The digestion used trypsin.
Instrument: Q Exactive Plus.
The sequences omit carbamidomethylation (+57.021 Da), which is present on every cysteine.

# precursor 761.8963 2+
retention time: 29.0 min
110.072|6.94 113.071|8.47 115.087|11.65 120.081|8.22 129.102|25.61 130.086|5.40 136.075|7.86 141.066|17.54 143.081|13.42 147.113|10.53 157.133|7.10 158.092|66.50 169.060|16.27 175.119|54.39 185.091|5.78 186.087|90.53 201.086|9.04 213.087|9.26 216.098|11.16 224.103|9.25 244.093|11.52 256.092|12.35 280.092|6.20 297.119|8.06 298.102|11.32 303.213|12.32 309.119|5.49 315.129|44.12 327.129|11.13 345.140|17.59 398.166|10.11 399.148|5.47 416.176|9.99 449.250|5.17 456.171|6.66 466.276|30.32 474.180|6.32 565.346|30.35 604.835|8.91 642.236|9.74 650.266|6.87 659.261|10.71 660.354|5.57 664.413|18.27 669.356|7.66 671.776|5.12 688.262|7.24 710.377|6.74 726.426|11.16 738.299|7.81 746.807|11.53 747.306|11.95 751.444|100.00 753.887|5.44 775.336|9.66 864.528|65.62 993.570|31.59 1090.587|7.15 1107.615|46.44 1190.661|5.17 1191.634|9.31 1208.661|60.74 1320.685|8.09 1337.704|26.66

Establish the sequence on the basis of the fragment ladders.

The precursor at m/z 761.8963, charge 2+, has a neutral mass of 1521.778 Da.

y ladder as read from the C-terminus, with water plus a proton (19.018) as the base:
y1 175.119: +156.101 = R
y2 303.213: +128.094 = K
y3 466.276: +163.063 = Y
y4 565.346: +99.070 = V
y5 664.413: +99.067 = V
y6 751.444: +87.031 = S
y7 864.528: +113.084 = L/I
y8 993.570: +129.042 = E
y9 1107.615: +114.045 = N
y10 1208.661: +101.046 = T
y11 1337.704: +129.043 = E
Last y ion to whole peptide (MH+): 185.08 = a mass that would fit A + N, or G + Q

The b ions, taken from the N-terminus, build up from a proton (1.007):
b2 186.087: +185.080 = a mass that would fit A + N, or G + Q
b3 315.129: +129.042 = E
b4 416.176: +101.047 = T
b6 659.261: +243.085 = a mass that would fit D + Q, or E + N, or G + W

That gives {185.080}ETNELSVVYKR; these steps do not settle the rest. Any L could be I.

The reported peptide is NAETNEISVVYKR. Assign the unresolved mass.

185.080 = NA (calculated 185.080)
Calculated mass 1521.779 Da; observed 1521.778 Da.

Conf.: high
Annotated peaks: 136.075: Imm-Y, 158.092: a2, 169.060: b2-NH3, 175.119: y1, 186.087: b2, 201.086: int. AE, 216.098: int. TN, 244.093: int. NE, 297.119: b3-H2O, 298.102: b3-NH3, 303.213: y2, 315.129: b3, 327.129: int. ETN-H2O, 345.140: int. ETN, 398.166: b4-H2O, 399.148: b4-NH3, 416.176: b4, 449.250: y3-NH3, 466.276: y3, 474.180: int. ETNE, 565.346: y4, 604.835: y10++, 642.236: b6-NH3, 659.261: b6, 660.354: y11-H2O++, 664.413: y5, 669.356: y11++, 751.444: y6, 864.528: y7, 993.570: y8, 1090.587: y9-NH3, 1107.615: y9, 1191.634: y10-NH3, 1208.661: y10, 1320.685: y11-NH3, 1337.704: y11